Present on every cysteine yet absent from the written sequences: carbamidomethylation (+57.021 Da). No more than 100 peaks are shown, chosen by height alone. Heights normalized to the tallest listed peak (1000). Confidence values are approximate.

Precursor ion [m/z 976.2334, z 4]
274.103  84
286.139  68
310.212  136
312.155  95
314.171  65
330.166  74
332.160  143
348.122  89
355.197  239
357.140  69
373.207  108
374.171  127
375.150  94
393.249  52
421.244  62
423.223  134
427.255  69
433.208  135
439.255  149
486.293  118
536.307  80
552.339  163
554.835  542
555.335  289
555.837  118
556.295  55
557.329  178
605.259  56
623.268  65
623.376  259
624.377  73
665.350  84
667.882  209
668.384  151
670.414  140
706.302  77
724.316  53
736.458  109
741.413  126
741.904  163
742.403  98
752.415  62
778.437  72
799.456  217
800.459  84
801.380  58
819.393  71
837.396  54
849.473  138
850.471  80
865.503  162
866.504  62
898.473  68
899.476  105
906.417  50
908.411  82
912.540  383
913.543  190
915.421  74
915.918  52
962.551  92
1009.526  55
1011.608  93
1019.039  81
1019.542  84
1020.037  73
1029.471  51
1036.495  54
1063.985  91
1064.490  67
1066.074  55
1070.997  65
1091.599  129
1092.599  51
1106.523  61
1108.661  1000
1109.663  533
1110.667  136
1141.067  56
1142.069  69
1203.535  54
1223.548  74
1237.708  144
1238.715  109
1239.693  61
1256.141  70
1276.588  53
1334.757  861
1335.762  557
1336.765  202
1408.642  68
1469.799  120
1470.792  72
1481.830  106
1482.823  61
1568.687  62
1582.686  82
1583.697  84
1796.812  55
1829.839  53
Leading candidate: FTTTGDTICDEQHPVILESM[Oxidation]EFPEPVIELAIEPK
Confidence in the match: confident, 99%
Theoretical neutral mass: 3900.8689 Da | Mass error: +9.1 ppm | Bond coverage: 16 of 33 | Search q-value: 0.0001 | Observed mass: 3900.904 Da | Order not shown by the fragments: F1-D6, C9-I16, L17-E18, S19-E21, E32-K34
Assigned peaks: 274.103 -> int(TGD); 310.212 -> int(PVI); 312.155 -> int(DTI-H2O); 314.171 -> int(ELA); 330.166 -> int(DTI); 332.160 -> b3-H2O; 355.197 -> y3-H2O; 373.207 -> y3; 374.171 -> int(EFP); 375.150 -> int(TTGD); 423.223 -> int(PEPV); 427.255 -> int(IELA); 433.208 -> b4-H2O; 439.255 -> int(EPVI); 486.293 -> y4; 536.307 -> int(PEPVI); 552.339 -> int(PVILE); 554.835 -> y10++; 555.335 -> y10++ isotope; 555.837 -> y10++ 2nd isotope; 557.329 -> y5; 605.259 -> b6-H2O; 623.268 -> b6; 623.376 -> int(PVIELA); 624.377 -> int(PVIELA) isotope; 665.350 -> int(PEPVIE); 667.882 -> y12++; 668.384 -> y12++ isotope; 670.414 -> y6; 706.302 -> b7-H2O; 724.316 -> b7; 741.413 -> y13++; 799.456 -> y7; 800.459 -> y7 isotope; 819.393 -> b8-H2O; 837.396 -> b8; 908.411 -> b16++; 912.540 -> y8; 913.543 -> y8 isotope; 1011.608 -> y9; 1029.471 -> b18++; 1063.985 -> b19-H2O++; 1064.490 -> b19-H2O++ isotope; 1108.661 -> y10; 1109.663 -> y10 isotope; 1110.667 -> y10 2nd isotope; 1237.708 -> y11; 1238.715 -> y11 isotope; 1334.757 -> y12; 1335.762 -> y12 isotope; 1336.765 -> y12 2nd isotope; 1481.830 -> y13; 1482.823 -> y13 isotope

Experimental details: Species of origin: Roseburia intestinalis L1-82. Mid-exponential cultures; bead-beating lysis, TCA precipitation, SDS-PAGE cut into five slices, in-gel tryptic digestion, C18 ZipTip desalting; nanoLC-MS/MS on Q Exactive; MaxQuant label-free quantification. Cleaved with trypsin. Recorded with HCD fragmentation (instrument: Q Exactive).